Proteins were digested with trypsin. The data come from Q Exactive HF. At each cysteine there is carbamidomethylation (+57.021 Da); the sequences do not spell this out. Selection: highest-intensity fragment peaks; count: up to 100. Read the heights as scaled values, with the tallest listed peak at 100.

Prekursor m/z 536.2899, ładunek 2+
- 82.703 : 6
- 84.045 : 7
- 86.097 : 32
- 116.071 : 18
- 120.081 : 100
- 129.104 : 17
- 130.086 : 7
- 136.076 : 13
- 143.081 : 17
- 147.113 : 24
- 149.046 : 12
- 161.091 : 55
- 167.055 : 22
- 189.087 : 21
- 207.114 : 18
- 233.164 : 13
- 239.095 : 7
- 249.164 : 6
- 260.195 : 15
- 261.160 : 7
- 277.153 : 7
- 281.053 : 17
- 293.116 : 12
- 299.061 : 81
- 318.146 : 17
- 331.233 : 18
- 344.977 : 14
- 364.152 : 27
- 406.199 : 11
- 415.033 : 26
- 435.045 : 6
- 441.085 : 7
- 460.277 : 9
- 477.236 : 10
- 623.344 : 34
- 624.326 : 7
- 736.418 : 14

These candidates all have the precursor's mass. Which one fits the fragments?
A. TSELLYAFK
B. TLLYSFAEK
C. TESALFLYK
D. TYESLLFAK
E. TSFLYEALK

Candidate E: TSFLYEALK. Matches among the b and y ions: 2 for A, 1 for B, 1 for C, 1 for D and 7 for E.

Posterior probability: 99%
Explained peaks: imm(E-H2O) = 84.05, imm(L/I) = 86.10, imm(F) = 120.08, y(1)-H2O+ = 129.10, y(1)-NH3+ = 130.09, imm(Y) = 136.08, y(1)+ = 147.11, a(2)+ = 161.09, b(2)+ = 189.09, int FL-CO = 233.16, y(2)+ = 260.20, int FL = 261.16, int LY = 277.15, int YE = 293.12, b(3)-H2O+ = 318.15, y(3)+ = 331.23, int YEA = 364.15, int LYE = 406.20, y(4)+ = 460.28, int LYEA = 477.24, y(5)+ = 623.34, y(6)+ = 736.42